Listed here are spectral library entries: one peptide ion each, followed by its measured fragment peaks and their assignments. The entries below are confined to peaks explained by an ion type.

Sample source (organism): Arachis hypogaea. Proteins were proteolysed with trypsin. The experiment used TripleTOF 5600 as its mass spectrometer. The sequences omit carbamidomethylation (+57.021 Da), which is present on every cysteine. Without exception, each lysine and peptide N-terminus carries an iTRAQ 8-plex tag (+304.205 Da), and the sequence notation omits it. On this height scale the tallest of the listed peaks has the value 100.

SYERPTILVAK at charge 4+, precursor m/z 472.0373
136.0765 = 40 (immonium Y),
305.2140 = 40 (whole tag),
451.3165 = 100 (y1),
522.3627 = 67 (y2),
621.4306 = 24 (y3),
1020.5451 = 43 (b6-H2O),
1038.5470 = 53 (b6),
1151.6412 = 90 (b7),
1264.6969 = 56 (b8)
How sure: 0.98

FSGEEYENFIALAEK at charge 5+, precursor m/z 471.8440
136.0768 = 100 (immonium Y),
316.1123 = 13 (internal GEE),
424.2811 = 21 (a1),
451.3113 = 57 (y1),
452.2764 = 55 (b1),
521.2991 = 18 (b2-H2O),
539.3052 = 17 (b2),
562.3482 = 18 (y2-H2O),
580.3597 = 42 (y2),
596.3223 = 24 (b3),
596.3475 = 15 (y8-H2O(2+)),
651.4046 = 26 (y3),
725.3682 = 33 (b4),
854.4099 = 40 (b5),
1146.5210 = 14 (b7)
How sure: 0.99

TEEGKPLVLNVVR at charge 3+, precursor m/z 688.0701
175.1203 = 72 (y1),
305.2135 = 48 (whole tag),
406.2653 = 27 (b1),
535.3005 = 33 (b2),
664.3534 = 25 (b3),
699.4488 = 44 (y6),
909.5782 = 100 (y8),
1153.6559 = 33 (b5),
1398.9175 = 27 (y10)
How sure: 0.99